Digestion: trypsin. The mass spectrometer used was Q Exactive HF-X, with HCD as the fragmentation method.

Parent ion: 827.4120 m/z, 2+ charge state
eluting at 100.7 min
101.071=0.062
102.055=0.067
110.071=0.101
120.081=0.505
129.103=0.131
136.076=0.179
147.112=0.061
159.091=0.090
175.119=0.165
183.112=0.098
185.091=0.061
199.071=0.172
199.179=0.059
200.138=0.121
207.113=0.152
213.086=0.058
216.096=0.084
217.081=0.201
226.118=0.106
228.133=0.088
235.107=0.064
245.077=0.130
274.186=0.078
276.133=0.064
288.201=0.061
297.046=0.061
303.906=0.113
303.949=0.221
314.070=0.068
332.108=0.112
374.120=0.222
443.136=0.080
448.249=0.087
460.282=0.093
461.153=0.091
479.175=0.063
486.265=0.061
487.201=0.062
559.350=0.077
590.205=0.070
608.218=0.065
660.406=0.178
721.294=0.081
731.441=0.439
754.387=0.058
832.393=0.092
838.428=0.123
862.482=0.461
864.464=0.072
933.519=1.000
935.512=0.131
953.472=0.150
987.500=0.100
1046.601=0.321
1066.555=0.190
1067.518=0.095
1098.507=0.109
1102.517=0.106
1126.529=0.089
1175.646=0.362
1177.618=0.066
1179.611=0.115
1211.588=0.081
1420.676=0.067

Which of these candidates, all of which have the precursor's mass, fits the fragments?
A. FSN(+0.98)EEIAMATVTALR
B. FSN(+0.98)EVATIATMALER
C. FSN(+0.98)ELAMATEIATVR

Selected: A, FSN(+0.98)EEIAMATVTALR.

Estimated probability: 95%
Assignments:
ion	m/z
y1+	175.119
y2+	288.201
y4+	460.282
y5+	559.350
y6+	660.406
y7+	731.441
y8+	862.482
y9+	933.519
y10+	1046.601
y11+	1175.646
b2+	235.107
b4+	479.175
b5+	608.218
b6+	721.294
b5-H2O+	590.205
a2+	207.113
internal N(+0.98)E-CO	217.081
internal N(+0.98)E	245.077
internal SN(+0.98)E	332.108
internal N(+0.98)EE	374.120
internal SN(+0.98)EE	461.153
internal N(+0.98)EEI	487.201
imm(E)	102.055
imm(F)	120.081